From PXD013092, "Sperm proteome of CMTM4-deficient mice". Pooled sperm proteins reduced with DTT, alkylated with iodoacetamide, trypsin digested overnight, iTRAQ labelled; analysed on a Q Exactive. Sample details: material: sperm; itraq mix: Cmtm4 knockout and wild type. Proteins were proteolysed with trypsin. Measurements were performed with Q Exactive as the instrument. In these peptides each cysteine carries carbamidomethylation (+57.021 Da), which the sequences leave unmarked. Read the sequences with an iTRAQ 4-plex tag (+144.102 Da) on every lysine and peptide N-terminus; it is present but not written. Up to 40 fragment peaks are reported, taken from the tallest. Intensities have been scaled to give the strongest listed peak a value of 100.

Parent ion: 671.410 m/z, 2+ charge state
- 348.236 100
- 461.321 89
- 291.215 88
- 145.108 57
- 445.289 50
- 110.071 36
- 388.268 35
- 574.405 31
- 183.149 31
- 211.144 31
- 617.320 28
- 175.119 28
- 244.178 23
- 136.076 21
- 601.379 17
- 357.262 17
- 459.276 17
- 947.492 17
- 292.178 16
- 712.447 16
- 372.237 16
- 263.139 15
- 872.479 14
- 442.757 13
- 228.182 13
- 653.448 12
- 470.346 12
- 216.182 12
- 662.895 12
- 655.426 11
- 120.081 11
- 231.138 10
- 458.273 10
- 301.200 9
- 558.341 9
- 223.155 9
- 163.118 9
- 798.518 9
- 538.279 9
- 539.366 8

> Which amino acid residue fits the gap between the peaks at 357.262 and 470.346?
With a residue mass of 113.084, leucine or isoleucine (L/I) matches the gap of 113.084.

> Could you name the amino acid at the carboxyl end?
Lysine, i.e. K.

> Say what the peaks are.
- 291.215: y1
- 388.268: y2
- 445.289: y3
- 655.426: y5
- 712.447: y6
- 872.479: y7
- 244.178: b1
- 357.262: b2
- 470.346: b3
- 216.182: a1
- 662.895: precursor-17^2
- 145.108: intact tag

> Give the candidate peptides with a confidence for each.
VLLCGPIGPK, probability 0.99

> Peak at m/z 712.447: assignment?
m/z 712.447 represents y6, namely the last 6 residues (GPIGPK), charge 1+.

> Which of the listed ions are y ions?
y1, y2, y3, y5, y6 and y7.

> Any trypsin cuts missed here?
Zero missed sites.